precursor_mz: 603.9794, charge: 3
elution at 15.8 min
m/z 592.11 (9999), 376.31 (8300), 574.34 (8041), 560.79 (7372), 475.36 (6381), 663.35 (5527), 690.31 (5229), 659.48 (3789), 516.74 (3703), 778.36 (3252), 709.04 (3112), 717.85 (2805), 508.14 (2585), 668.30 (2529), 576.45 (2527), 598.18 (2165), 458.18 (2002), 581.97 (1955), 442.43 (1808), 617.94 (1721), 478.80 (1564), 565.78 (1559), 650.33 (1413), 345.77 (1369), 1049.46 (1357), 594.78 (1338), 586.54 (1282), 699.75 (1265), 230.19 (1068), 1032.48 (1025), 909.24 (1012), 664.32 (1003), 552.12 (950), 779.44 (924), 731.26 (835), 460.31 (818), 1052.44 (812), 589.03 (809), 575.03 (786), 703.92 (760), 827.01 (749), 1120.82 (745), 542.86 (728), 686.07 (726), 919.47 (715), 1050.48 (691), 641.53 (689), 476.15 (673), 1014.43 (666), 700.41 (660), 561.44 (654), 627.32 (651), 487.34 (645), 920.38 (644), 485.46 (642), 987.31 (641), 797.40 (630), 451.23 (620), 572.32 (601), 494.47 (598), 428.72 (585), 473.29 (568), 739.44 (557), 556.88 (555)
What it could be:
1. C(cam)GDK(tmt)PNMDSTVK(tmt) (high, 99%)
Chemical formula: C69[13C]8H130N18[15N]2O25S2
Error: -0.2 ppm
Matched intensity: 62%
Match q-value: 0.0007
Protein's organism: Mus musculus
Measured neutral mass: 1808.916 Da
Stretches of unproven order: C1-D3, P5-N6
Annotated peaks:
345.77: b4^2
376.31: y1
442.43: b6-H2O^2
451.23: b6^2
475.36: y2
516.74: b7^2
560.79: y8^2
574.34: b8^2
576.45: y3
598.18: parent-H2O^3
617.94: b9^2
659.48: b10-H2O^2
663.35: y4
664.32: y4 isotope
668.30: b10^2
690.31: b4
709.04: b11-H2O^2
717.85: b11^2
739.44: y9^2
778.36: y5
779.44: y5 isotope
909.24: y6
1014.43: b7-H2O
1032.48: b7

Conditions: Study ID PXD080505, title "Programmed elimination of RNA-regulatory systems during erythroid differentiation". Species in the dataset: Homo sapiens and Mus musculus. Protease for the digest: trypsin. Precursor fragmentation: CID. Expect fragment mass errors of up to 0.5 m/z.